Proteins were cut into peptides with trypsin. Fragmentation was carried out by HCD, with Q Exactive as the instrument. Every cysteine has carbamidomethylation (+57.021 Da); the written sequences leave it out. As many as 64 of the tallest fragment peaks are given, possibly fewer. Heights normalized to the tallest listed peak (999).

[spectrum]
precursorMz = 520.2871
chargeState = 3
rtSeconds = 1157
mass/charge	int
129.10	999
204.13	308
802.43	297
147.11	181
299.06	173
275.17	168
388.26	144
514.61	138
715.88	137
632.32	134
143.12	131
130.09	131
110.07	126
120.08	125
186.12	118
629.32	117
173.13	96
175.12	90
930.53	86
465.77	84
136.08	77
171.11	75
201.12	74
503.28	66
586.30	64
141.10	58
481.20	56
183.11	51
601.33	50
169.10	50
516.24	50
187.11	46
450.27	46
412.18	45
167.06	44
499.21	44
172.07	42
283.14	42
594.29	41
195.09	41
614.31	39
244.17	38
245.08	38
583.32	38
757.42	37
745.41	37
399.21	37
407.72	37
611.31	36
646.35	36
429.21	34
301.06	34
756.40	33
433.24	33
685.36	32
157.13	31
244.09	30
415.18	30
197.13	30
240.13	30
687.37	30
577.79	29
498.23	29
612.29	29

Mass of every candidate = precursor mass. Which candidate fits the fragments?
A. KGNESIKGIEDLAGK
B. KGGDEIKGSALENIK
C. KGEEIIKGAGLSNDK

A

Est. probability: 99%
Interpreted peaks: 129.10 y1-H2O; 130.09 y1-NH3; 143.12 GI-CO internal; 147.11 y1; 169.10 b2-NH3; 171.11 GI internal; 172.07 GN internal; 173.13 SI-CO internal; 183.11 SI-H2O internal; 186.12 b2; 187.11 y2-NH3; 201.12 SI internal; 204.13 y2; 244.09 NE internal; 245.08 ED internal; 275.17 y3; 283.14 b3-NH3; 388.26 y4; 399.21 b8-NH3++; 407.72 b8++; 412.18 b4-NH3; 415.18 GIED internal; 429.21 b4; 465.77 y9++; 498.23 b5-H2O; 499.21 b5-NH3; 503.28 y5; 514.61 precursor-NH3+++; 516.24 b5; 577.79 b11-NH3++; 586.30 b11++; 601.33 a6; 611.31 b6-H2O; 612.29 b6-NH3; 614.31 y6-H2O; 629.32 b6; 632.32 y6; 687.37 y13++; 715.88 y14++; 745.41 y7; 757.42 b7; 802.43 y8; 930.53 y9